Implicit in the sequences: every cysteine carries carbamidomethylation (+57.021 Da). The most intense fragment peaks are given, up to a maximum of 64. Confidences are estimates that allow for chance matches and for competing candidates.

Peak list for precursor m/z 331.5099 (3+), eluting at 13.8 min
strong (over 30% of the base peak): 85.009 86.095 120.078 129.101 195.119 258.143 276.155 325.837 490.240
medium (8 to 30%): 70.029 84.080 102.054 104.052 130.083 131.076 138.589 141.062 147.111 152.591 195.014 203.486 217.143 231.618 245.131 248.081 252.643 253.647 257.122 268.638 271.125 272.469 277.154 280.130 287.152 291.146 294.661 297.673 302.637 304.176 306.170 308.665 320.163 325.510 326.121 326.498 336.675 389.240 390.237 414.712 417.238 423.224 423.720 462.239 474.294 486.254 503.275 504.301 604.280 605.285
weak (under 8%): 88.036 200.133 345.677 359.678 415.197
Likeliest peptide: FRGENLEK
Conf.: near certain, 99%
Formula: C43H69N13O14
Precursor error: -0.8 ppm
Explained intensity: 55%
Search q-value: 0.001
Peak identities:
ion	m/z
K-NH3 immonium	84.080
L/I immonium	86.095
E immonium	102.054
F immonium	120.078
y1-H2O	129.101
y1-NH3	130.083
y1	147.111
b2++	152.591
y3++	195.119
y2-H2O	258.143
y2	276.155
b2-NH3	287.152
b2	304.176
p-H2O+++	325.510
p-NH3+++	325.837
y3	389.240
b7-H2O++	414.712
b7-NH3++	415.197
y7++	423.224
y4-NH3	486.254
b4	490.240
y4	503.275
b5	604.280

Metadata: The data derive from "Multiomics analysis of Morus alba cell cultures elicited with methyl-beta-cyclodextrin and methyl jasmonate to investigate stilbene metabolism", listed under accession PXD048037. This sample is of Morus alba origin. Sample details: material: suspension culture cells; extract: total protein, phenol extraction, tryptic digest. Enzymatic digestion was performed using trypsin. These are CID spectra acquired on 6550 iFunnel Q-TOF LC/MS.